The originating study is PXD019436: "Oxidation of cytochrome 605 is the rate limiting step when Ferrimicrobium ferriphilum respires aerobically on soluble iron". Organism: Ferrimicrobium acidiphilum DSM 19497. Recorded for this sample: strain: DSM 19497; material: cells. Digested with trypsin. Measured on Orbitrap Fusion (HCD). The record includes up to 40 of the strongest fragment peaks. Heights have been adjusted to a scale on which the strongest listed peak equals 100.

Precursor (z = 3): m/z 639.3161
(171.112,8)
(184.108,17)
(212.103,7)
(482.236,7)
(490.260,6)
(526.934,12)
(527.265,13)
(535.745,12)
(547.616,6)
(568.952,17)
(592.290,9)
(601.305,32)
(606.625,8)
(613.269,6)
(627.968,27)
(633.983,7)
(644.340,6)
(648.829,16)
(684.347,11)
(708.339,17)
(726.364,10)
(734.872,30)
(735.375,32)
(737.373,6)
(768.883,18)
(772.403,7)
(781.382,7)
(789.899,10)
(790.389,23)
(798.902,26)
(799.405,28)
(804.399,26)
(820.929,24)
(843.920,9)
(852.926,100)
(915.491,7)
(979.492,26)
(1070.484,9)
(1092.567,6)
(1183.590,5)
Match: NPPAGSYHLGTIAM(ox)ANTGK
How sure: fairly high
Mods: oxidation on M14
Chemical formula: C82H130N24O27S
Calculated mass: 1914.9258 Da
Stretches of unproven order: G5-H8, G10-I12, A13-M14, A15-K19
Annotation:
- a2, 184.11
- b2, 212.10
- y5, 490.26
- y17³⁺, 568.95
- y18³⁺, 601.31
- y7-CH4SO, 644.34
- y7, 708.34
- y15²⁺, 768.88
- y16-CH4SO²⁺, 772.40
- y16²⁺, 804.40
- y17-CH4SO²⁺, 820.93
- y17-H2O²⁺, 843.92
- y17²⁺, 852.93
- y10-CH4SO, 915.49
- y10, 979.49
- y11, 1092.57